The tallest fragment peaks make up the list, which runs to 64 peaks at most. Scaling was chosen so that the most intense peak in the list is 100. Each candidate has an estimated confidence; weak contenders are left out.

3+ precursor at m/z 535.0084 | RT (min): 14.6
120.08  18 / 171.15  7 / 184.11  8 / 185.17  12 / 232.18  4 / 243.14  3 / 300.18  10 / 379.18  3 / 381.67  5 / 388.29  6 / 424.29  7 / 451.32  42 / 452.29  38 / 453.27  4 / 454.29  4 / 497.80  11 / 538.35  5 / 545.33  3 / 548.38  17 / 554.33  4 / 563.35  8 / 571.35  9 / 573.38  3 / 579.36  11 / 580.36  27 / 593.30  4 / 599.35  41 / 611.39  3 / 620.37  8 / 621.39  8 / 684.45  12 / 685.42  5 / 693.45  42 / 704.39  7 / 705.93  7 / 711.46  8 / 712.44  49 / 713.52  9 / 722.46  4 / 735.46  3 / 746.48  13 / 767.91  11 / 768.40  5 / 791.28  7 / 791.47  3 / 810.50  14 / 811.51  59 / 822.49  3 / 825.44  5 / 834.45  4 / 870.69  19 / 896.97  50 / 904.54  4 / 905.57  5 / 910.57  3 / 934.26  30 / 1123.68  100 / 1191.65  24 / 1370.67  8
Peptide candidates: {"[+304.2071]-FFLVVIEK[+304.2071]": "very strong, 99%"}
Calculated monoisotopic mass: 1602.0042 Da | Matched intensity: 41% | Taxon: Homo sapiens | Residues whose order the peaks leave open: none
Peak labels:
* 811.51 = b4+
* 712.44 = b3+
* 451.32 = y1+
* 693.45 = y3+
* 599.35 = b2+
* 452.29 = b1+
* 580.36 = y2+
* 120.08 = F immonium
* 684.45 = a3+
* 571.35 = a2+
* 424.29 = a1+
* 910.57 = b5+

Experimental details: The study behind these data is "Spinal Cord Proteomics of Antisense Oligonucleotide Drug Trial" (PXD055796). The sample material stems from Homo sapiens. Recorded for this sample: run type: fraction series; material: spinal cord tissue; extract: high-pH reversed-phase peptide fraction; fraction: 49. Digest: trypsin. The instrument in this experiment was Orbitrap Astral; ions were fragmented by HCD.